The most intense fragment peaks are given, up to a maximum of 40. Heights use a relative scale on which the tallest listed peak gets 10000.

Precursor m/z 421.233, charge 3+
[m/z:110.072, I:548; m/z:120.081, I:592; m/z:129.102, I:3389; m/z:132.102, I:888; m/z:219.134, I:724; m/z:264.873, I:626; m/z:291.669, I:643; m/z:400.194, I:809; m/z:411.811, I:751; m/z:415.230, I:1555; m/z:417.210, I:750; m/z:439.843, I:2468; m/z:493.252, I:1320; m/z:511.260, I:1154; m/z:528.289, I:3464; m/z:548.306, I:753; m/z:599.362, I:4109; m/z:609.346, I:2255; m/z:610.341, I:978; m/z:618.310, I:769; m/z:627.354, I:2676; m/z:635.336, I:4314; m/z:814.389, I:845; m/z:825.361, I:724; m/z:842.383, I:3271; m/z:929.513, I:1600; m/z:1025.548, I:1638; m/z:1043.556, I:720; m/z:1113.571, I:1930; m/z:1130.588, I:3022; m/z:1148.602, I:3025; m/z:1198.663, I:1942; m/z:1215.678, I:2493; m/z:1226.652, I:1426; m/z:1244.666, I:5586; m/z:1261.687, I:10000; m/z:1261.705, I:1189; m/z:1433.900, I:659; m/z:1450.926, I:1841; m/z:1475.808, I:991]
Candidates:
1) QRDKVSSKNSL | very strong, 99%
Chemical formula: C51H92N18O19
Calculated mass: 1260.6786 Da
Matched intensity: 55%
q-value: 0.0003
Organism: Homo sapiens
Neutral mass: 1260.677 Da
Order not shown by the fragments: Q1-D3, S7-K8
Fragment annotation: parent+ (1261.69) | y6+ (635.34) | a5+ (599.36) | b4+ (528.29) | b10+ (1130.59) | b5+ (627.35) | b5-H2O+ (609.35) | b10-NH3+ (1113.57) | b9-H2O+ (1025.55) | b8+ (929.51) | parent-H2O+++ (415.23) | b4-NH3+ (511.26) | y1+ (132.10) | b3+ (400.19) | y6-NH3+ (618.31) | y5+ (548.31) | internal SSKN (417.21) | y2+ (219.13) | b9+ (1043.56)

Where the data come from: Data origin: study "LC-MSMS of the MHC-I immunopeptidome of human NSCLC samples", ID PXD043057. Material from Homo sapiens was analysed. Sample details: material: lung tumor tissue; clinical group: non-small cell lung carcinoma; extract: MHC class I immunoprecipitation (W6/32), eluted peptides. Note that the peptides were measured with no protease digestion. MS instrument: orbitrap.